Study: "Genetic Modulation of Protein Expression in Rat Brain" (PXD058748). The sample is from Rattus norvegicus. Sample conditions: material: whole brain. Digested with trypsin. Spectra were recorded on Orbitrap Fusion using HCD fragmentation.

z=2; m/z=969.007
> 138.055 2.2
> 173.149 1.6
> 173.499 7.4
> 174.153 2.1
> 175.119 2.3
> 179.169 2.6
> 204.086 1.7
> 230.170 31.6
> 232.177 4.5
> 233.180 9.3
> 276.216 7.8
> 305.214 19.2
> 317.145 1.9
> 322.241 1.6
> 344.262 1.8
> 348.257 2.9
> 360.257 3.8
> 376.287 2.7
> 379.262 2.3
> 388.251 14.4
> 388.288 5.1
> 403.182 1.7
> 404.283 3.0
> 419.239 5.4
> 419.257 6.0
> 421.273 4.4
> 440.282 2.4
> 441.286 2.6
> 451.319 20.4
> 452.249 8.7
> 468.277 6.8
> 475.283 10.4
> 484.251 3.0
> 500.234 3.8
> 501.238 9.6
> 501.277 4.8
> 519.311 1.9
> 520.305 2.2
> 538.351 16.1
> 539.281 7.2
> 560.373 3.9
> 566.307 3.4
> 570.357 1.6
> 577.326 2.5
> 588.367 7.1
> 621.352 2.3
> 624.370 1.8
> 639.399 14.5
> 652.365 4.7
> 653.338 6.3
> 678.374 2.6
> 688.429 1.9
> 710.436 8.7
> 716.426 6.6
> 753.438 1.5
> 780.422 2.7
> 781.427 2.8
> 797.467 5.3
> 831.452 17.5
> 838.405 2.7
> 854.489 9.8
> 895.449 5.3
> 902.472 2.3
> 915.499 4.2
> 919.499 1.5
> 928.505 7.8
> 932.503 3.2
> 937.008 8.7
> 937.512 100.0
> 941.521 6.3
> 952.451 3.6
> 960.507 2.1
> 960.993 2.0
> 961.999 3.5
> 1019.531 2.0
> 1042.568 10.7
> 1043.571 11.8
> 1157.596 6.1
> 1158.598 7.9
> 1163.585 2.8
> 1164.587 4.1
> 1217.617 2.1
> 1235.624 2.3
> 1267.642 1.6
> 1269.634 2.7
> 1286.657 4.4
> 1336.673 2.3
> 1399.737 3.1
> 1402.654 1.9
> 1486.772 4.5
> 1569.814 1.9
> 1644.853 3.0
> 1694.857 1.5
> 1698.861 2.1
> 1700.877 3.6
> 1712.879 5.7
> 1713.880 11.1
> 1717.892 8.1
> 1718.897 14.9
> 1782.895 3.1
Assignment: [+304.2071]-M[+15.9949]SLQDTSGSATSK[+304.2071] (confident, 99%)
Bond coverage: 12 of 12
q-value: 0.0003
Annotated peaks: y1 451.319 | whole tag 305.214 | b5-CH4SO 831.452 | y2 538.351 | y3 639.399 | y8 iso1 1043.571 | y8 1042.568 | b2-CH4SO 475.283 | y6 854.489 | prec-CH4SO++ 937.008 | y4 710.436 | b1 452.249 | y9 iso1 1158.598 | b2 539.281 | b3-CH4SO 588.367 | b4-CH4SO 716.426 | y7 941.521 | y9 1157.596 | y6-NH3++ 419.239 | y5 797.467 | b5 895.449 | b3 652.365 | b9-CH4SO iso1 1164.587 | b6-CH4SO 932.503 | b9-CH4SO 1163.585 | b4 780.422 | b7-CH4SO 1019.531 | internal GSAT 317.145 | a3 624.370 | y10-H2O 1267.642